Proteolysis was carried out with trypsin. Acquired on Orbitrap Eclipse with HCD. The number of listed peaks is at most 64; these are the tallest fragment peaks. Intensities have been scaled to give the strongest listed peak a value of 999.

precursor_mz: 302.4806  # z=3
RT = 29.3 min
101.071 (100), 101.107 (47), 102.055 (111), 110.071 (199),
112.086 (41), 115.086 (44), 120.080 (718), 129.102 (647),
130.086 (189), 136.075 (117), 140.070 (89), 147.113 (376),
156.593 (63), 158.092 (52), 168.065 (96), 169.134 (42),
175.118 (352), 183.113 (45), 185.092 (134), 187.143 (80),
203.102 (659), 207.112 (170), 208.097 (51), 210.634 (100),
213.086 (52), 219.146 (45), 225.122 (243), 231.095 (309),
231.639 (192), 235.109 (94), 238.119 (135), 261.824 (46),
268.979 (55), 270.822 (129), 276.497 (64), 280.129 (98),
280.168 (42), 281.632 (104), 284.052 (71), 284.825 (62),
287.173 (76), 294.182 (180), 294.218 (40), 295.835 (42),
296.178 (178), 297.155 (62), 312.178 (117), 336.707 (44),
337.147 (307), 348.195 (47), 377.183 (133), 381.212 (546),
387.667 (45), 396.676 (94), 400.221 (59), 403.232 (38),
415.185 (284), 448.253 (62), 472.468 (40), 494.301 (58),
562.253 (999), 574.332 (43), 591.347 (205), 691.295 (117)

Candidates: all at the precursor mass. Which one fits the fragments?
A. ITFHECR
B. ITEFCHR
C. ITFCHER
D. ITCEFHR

The peptide is ITEFCHR (B).

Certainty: high
Marked peaks:
mz,ion
175.118,y1+
312.178,y2+
156.593,y2++
415.185,y3+
208.097,y3++
562.253,y4+
281.632,y4++
691.295,y5+
396.676,y6++
158.092,y1-NH3+
337.147,y5-H2O++
387.667,y6-H2O++
187.143,a2+
102.055,Imm-E
110.071,Imm-H
112.086,Imm-R-NH3
120.080,Imm-F